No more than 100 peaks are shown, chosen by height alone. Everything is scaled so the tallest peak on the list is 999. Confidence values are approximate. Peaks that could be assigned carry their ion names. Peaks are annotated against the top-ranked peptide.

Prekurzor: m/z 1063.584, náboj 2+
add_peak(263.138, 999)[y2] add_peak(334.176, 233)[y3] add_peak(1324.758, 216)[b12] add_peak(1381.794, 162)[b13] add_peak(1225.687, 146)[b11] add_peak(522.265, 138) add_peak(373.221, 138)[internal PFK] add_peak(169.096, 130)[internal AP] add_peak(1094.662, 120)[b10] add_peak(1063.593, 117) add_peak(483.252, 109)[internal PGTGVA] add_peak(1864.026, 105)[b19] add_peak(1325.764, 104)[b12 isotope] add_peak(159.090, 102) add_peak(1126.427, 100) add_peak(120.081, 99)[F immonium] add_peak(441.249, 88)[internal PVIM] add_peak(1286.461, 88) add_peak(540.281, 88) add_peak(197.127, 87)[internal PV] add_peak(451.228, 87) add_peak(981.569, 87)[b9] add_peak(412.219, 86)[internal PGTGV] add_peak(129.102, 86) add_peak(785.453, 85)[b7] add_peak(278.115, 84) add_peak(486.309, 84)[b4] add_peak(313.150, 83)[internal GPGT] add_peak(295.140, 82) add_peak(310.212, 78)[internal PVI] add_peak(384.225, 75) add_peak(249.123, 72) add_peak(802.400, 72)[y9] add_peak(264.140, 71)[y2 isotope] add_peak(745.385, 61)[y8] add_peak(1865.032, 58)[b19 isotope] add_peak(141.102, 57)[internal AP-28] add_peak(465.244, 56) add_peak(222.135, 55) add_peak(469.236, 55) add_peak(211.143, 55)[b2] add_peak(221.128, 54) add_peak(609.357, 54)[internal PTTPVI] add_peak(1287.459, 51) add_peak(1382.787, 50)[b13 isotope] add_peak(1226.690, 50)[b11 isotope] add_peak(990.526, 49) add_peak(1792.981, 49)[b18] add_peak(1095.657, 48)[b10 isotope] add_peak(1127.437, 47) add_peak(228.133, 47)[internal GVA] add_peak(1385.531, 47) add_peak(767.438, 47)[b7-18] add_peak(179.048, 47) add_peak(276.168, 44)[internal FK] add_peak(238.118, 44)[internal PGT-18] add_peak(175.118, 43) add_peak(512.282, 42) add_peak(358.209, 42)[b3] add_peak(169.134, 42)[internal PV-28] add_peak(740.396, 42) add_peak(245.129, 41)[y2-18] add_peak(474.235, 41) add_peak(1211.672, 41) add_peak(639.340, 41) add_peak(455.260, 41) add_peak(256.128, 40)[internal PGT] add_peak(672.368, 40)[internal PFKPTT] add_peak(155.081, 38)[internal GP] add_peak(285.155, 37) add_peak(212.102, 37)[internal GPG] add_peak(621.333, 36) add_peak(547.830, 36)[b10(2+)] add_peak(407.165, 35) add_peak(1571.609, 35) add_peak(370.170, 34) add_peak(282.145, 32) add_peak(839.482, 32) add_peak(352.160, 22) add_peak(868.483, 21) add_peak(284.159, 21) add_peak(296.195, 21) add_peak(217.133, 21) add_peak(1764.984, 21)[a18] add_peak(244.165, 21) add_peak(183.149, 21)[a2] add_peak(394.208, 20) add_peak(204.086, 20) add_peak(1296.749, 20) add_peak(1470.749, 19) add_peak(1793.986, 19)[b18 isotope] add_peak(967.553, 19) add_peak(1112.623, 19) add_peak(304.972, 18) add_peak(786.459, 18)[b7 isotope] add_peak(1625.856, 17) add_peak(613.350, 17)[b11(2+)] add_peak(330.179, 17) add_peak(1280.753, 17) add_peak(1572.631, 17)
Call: LPFKPTTPVIMVGPGTGVAPF
Match confidence: 99%
Modified residues: none
Elemental formula: C102H160N22O25S
Monoisotopic mass: 2125.1646 Da
Intensity explained: 65%
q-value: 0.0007
Measured neutral mass: 2125.153 Da
Termini: one end was not made by the enzyme

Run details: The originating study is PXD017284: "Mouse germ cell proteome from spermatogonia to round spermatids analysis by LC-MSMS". The sample originates from Mus musculus. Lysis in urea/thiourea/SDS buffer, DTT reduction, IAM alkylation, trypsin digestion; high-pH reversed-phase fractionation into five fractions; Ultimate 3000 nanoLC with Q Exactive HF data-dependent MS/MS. Sample details: material: male germ cells; fraction: fraction 5. Peptides were generated by digestion with trypsin. MS2 spectra: HCD, acquired on Q Exactive HF.